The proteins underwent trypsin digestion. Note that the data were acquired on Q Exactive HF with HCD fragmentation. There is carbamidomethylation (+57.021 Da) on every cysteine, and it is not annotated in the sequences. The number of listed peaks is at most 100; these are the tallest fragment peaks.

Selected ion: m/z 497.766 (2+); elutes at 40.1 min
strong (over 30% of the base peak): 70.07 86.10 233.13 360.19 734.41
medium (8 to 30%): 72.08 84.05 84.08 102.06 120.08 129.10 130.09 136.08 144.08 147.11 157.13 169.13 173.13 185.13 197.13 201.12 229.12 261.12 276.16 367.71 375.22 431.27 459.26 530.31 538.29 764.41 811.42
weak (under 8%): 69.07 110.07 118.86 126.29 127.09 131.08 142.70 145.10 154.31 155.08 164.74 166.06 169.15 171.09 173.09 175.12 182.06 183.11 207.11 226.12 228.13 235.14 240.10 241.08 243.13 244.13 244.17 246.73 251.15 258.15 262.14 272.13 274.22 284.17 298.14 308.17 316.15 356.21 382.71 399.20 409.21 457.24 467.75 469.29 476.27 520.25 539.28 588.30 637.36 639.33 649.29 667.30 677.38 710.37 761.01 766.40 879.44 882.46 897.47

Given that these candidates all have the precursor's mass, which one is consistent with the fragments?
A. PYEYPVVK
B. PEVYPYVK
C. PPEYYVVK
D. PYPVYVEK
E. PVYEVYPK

(D)
Looking at matched b and y ions, we get 5 for A, 2 for B, 2 for C, 10 for D and 6 for E.

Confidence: 99%
Identified fragments: 70.07 is P immonium, 72.08 is V immonium, 84.05 is E-H2O immonium, 84.08 is K-NH3 immonium, 102.06 is E immonium, 129.10 is y1-H2O, 130.09 is y1-NH3, 136.08 is Y immonium, 147.11 is y1, 169.13 is int(PV-CO), 197.13 is int(PV), 201.12 is int(VE-CO), 229.12 is int(VE), 233.13 is a2, 258.15 is y2-H2O, 261.12 is b2, 276.16 is y2, 360.19 is int(YPV), 367.71 is y6²⁺, 375.22 is y3, 457.24 is b4, 459.26 is int(PVYV), 538.29 is y4, 588.30 is int(PVYVE), 637.36 is y5, 734.41 is y6, 897.47 is y7